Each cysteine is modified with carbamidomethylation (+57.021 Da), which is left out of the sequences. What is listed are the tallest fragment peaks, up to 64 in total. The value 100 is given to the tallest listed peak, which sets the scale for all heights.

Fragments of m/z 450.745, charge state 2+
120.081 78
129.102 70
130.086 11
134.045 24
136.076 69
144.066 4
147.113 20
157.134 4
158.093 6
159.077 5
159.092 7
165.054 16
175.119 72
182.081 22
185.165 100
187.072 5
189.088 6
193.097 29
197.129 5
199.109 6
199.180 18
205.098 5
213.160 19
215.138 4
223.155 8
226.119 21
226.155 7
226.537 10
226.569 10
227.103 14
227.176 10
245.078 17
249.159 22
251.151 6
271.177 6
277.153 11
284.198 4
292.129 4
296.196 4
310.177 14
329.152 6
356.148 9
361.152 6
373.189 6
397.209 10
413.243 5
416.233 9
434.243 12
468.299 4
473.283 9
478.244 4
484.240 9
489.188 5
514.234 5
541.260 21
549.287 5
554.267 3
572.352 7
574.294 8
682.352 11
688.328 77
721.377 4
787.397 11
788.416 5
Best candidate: LVFGSSYK
Confidence in the match: confident, 99%
Close rivals: none
Cleavages seen: 7 of 7
Taxon: Fervidobacterium pennivorans
Neutral mass: 899.475 Da
Annotated peaks: 120.081 F immonium; 129.102 y1-H2O; 130.086 y1-NH3; 136.076 Y immonium; 147.113 y1; 185.165 a2; 205.098 FG internal; 213.160 b2; 292.129 FGS internal; 310.177 y2; 397.209 y3; 484.240 y4; 541.260 y5; 688.328 y6; 787.397 y7

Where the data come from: The sample originates from Fervidobacterium pennivorans DSM 9078. Conditions of this sample: strain: DSM 9078; genome: CP003260. The digest was prepared with trypsin. The measurements were made on Orbitrap Exploris 480.